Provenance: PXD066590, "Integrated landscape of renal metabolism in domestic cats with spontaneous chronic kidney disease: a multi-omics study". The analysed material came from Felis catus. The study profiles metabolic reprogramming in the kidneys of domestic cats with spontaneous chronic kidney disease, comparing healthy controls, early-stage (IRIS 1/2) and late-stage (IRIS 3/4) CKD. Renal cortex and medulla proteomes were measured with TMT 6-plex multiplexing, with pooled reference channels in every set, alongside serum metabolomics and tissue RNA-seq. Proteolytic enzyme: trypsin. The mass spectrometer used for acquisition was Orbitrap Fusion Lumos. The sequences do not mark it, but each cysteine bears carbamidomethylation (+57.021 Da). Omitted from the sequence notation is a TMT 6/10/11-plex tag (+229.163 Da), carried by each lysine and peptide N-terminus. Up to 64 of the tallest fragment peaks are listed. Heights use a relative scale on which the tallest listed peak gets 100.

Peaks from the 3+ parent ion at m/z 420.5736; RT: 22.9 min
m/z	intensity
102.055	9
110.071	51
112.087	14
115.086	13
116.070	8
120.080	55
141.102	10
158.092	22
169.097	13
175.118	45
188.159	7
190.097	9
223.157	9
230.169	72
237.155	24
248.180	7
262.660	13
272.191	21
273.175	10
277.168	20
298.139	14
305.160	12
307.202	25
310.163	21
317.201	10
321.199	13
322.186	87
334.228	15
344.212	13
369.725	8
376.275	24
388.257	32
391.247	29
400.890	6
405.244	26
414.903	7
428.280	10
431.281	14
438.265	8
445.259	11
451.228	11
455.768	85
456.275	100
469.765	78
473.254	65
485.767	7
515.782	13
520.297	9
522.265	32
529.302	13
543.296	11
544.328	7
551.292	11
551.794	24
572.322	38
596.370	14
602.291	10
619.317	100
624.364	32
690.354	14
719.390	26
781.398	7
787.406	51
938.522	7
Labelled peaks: 175.118 = y1 +R | 322.186 = y2 +F | 451.228 = y3 +E | 522.265 = y4 +A | 619.317 = y5 +P | 310.163 = y5(2+) | 690.354 = y6 +A | 787.406 = y7 +P | 317.201 = b1 +S | 237.155 = b2(2+) +R | 321.199 = b4(2+) +PA | 369.725 = b5(2+) +P | 405.244 = b6(2+) +A | 938.522 = b7 +E | 469.765 = b7(2+) | 543.296 = b8(2+) +F | 158.092 = y1-17 | 305.160 = y2-17 | 602.291 = y5-17 | 456.275 = b2-17 | 277.168 = b3-17(2+) | 624.364 = b4-17 | 141.102 = internal PA-28 | 169.097 = internal PA | 298.139 = internal PAE | 102.055 = Imm-E | 112.087 = Imm-R-17 | 120.080 = Imm-F | 230.169 = intact tag
Suggested sequence: SRPAPAEFR, 99%
Mods: only the fixed ones | Theoretical neutral mass: 1258.6985 Da | Precursor mass error: +0.4 ppm | Bonds covered: 8 of 8 | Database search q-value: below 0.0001 | Stretches of unproven order: none